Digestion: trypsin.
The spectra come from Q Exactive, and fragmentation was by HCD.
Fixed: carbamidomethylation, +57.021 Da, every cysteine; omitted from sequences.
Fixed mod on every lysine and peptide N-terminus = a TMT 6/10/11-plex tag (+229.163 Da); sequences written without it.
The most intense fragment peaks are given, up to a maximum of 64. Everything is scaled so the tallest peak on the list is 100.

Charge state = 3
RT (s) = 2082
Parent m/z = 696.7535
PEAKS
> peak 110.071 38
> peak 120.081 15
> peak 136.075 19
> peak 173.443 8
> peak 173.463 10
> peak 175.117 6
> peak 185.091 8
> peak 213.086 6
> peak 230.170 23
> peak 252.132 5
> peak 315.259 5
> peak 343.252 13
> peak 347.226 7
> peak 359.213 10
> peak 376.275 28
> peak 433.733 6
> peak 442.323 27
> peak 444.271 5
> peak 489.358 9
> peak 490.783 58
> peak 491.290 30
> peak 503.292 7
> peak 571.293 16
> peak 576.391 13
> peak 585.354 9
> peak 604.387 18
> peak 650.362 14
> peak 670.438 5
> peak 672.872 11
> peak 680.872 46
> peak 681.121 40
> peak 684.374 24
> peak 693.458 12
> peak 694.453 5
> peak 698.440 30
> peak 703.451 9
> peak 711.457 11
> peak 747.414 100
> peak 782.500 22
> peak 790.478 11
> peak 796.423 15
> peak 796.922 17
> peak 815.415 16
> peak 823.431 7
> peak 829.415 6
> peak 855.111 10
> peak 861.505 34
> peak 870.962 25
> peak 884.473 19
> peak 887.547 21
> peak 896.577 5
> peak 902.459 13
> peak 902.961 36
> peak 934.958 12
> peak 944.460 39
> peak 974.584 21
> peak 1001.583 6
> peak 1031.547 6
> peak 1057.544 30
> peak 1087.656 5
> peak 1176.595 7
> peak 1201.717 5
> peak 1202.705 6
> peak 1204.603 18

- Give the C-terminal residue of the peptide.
  K, that is, lysine.

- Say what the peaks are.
  861.505  b6
698.440  b5
376.275  y1
230.170  whole tag
974.584  b7
887.547  y6
136.075  Y immonium
604.387  y3
343.252  b1
790.478  y5
703.451  y4
585.354  b4
1001.583  y7
315.259  a1
1201.717  b9
444.271  y6(2+)
1087.656  b8

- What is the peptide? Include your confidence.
  INAGIYLLNPSVLDK 99%

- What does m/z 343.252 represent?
  The peak at m/z 343.252 is assigned to b1, which represents the first residue (I), charge 1+.

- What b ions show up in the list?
  b1, b4, b5, b6, b7, b8 and b9.